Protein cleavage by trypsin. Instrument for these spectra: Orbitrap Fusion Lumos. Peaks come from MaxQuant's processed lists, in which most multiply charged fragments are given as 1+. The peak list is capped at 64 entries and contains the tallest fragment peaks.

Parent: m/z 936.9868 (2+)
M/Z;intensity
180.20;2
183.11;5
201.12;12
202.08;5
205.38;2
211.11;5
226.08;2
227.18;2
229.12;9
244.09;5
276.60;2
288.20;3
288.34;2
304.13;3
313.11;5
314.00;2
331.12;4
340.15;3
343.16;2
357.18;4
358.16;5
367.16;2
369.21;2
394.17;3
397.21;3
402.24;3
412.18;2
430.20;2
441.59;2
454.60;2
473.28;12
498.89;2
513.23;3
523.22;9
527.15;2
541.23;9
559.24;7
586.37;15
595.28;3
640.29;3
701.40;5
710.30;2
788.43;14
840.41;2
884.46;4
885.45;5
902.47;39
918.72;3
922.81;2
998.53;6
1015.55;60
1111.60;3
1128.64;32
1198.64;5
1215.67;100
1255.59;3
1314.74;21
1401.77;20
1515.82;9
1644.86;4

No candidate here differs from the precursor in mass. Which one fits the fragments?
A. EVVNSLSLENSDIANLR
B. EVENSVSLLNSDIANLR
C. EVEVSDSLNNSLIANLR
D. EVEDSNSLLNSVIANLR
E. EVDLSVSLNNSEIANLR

Option: B; peptide: EVENSVSLLNSDIANLR.

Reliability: 99%
Ions assigned:
y(2) 288.20
y(3) 402.24
y(4) 473.28
y(5) 586.37
y(6) 701.40
y(7) 788.43
y(8) 902.47
y(9) 1015.55
y(10) 1128.64
y(11) 1215.67
y(12) 1314.74
y(13) 1401.77
y(14) 1515.82
y(15) 1644.86
b(2) 229.12
b(3) 358.16
b(5) 559.24
y(8)-H2O 884.46
y(8)-NH3 885.45
y(9)-NH3 998.53
y(10)-NH3 1111.60
y(11)-NH3 1198.64
b(2)-H2O 211.11
b(3)-H2O 340.15
b(5)-H2O 541.23
b(6)-H2O 640.29
b(8)-H2O 840.41
a(2) 201.12
internal NS 202.08
internal EN-H2O 226.08
internal LL 227.18
internal EN 244.09
internal ENS-H2O 313.11
internal ENS 331.12
internal VEN 343.16
internal VENS 430.20